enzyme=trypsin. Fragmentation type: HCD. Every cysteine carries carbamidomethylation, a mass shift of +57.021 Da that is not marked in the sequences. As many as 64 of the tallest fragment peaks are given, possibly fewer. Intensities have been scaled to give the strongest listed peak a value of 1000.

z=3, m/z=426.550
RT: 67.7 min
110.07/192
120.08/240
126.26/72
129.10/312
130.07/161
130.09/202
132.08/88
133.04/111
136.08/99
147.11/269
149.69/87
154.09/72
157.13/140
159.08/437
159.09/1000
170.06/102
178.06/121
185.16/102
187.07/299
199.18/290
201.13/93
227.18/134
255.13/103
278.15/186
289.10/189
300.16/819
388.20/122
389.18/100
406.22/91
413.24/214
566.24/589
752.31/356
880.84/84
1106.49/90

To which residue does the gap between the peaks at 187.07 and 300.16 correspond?
The gap equals 113.09 and corresponds to leucine or isoleucine (L/I), which has a residue mass of 113.08.

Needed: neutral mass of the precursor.
That works out to 1276.628 Da: (m/z − 1.00728) × 3.

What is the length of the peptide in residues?
It contains 10 residues.

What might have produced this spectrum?
1. DALLLWCQMK - 0.99

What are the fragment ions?
129.10 -> y1-18, 130.09 -> y1-17, 133.04 -> immonium C(cam), 147.11 -> y1, 159.08 -> a2, 159.09 -> immonium W, 187.07 -> b2, 199.18 -> internal LL-28, 227.18 -> internal LL, 278.15 -> y2, 289.10 -> internal CQ, 300.16 -> b3, 388.20 -> y3-18, 389.18 -> y3-17, 406.22 -> y3, 413.24 -> b4, 566.24 -> y4

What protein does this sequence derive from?
Spectrin beta chain, erythrocytic (SPTB, P11277, Homo sapiens), residues 177 to 186 (not unique: other genes encoding it, 7).

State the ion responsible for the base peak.
Peak m/z 159.09 -> immonium W: the immonium ion of tryptophan.